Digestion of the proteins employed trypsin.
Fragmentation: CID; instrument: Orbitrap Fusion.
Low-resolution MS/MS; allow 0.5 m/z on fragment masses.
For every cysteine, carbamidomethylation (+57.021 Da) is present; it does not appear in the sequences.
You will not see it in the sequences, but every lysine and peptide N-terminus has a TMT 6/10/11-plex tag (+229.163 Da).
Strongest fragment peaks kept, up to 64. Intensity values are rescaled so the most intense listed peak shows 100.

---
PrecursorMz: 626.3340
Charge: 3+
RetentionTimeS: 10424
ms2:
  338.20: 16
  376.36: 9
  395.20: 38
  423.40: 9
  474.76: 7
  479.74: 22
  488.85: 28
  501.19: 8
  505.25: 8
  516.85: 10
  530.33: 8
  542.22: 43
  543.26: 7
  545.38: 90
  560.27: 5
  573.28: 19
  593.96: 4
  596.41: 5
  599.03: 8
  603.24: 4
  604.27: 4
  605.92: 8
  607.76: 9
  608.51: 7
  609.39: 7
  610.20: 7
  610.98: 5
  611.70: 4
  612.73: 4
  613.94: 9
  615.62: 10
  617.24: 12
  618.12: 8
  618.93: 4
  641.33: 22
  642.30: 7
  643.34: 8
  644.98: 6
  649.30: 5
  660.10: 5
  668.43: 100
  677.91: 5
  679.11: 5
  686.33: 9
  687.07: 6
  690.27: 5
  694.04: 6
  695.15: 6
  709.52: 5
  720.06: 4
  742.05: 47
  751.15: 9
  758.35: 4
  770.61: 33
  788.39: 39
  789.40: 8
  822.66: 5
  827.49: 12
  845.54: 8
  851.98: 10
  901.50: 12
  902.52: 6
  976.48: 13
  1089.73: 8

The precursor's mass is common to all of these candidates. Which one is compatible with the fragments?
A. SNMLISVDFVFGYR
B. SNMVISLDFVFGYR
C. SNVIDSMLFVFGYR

Answer: C

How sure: confident, 99%
Fragment annotation: 668.43 (b10++); 545.38 (b8++); 742.05 (b11++); 542.22 (y4); 788.39 (y6); 395.20 (y3); 770.61 (b12++); 488.85 (b7++); 479.74 (b7-H2O++); 641.33 (y5); 338.20 (y2); 976.48 (b7); 901.50 (y7); 827.49 (b6-H2O); 851.98 (b13++); 516.85 (y8++); 423.40 (b6++); 789.40 (y6 M+1); 530.33 (b3); 643.34 (b4); 845.54 (b6); 543.26 (y4 M+1); 642.30 (y5 M+1); 902.52 (y7 M+1); 560.27 (y9++); 758.35 (b5)